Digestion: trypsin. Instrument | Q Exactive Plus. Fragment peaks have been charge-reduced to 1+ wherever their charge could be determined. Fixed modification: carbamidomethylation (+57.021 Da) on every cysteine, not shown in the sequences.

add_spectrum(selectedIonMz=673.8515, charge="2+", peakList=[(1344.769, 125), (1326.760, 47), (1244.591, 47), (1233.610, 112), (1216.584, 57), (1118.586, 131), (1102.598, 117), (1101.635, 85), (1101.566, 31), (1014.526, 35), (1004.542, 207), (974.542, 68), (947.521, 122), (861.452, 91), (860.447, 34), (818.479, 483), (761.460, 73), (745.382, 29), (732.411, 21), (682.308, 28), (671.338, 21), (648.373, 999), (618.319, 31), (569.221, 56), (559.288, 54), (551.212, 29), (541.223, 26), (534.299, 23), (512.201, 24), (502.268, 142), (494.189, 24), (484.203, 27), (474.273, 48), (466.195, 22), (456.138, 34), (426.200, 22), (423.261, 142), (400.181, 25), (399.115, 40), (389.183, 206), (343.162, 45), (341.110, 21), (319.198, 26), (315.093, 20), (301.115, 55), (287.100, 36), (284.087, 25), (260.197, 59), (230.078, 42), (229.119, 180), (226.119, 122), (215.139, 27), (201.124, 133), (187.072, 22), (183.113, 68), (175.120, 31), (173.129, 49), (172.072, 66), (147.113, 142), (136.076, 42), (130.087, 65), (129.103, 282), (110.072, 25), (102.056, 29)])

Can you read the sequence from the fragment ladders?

With a charge of 2+, the precursor at m/z 673.8515 amounts to 1345.688 Da as a neutral molecule.

y series, reading in from the C-terminus, initial value water plus a proton (19.018):
y1 147.113: +128.095 = K
y2 260.197: +113.084 = L/I
y3 423.261: +163.064 = Y
y5 648.373: +225.112 = a gap that fits P + Q (order open)
y6 761.460: +113.087 = L/I
y7 818.479: +57.019 = G
y8 947.521: +129.042 = E
y9 1004.542: +57.021 = G
y10 1118.586: +114.044 = N
y11 1233.610: +115.024 = D
The whole peptide (MH+) lies 113.09 above the last y ion, matching L/I

b series, N-terminal residue first, counted from a proton (1.007):
b2 229.119: +228.112 = a gap that fits D + L/I, or E + V, or M + P (order open)
b3 343.162: +114.043 = N
b4 400.181: +57.019 = G

Reading, N- to C-terminus: LDNGEGL{225.112}YLK (unresolved stretches are given as masses). Read L as L or I.

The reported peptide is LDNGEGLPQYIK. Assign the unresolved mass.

The gap of 225.112 is PQ, calculated 225.111.
Its calculated mass is 1345.688 Da, and the precursor gives 1345.688.

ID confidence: 99%
Assigned peaks: 147.113 (y1+), 260.197 (y2+), 423.261 (y3+), 648.373 (y5+), 761.460 (y6+), 818.479 (y7+), 947.521 (y8+), 1004.542 (y9+), 1118.586 (y10+), 1233.610 (y11+), 229.119 (b2+), 343.162 (b3+), 400.181 (b4+), 129.103 (y1-H2O+), 130.087 (y1-NH3+), 1101.566 (y10-NH3+), 1216.584 (y11-NH3+), 512.201 (b5-NH3+), 569.221 (b6-NH3+), 682.308 (b7-NH3+), 201.124 (a2+), 172.072 (int(NG)), 187.072 (int(GE)), 226.119 (int(PQ)), 230.078 (int(DN)), 287.100 (int(DNG)), 301.115 (int(NGE)), 389.183 (int(PQY)), 502.268 (int(LPQY)), 102.056 (imm E), 136.076 (imm Y)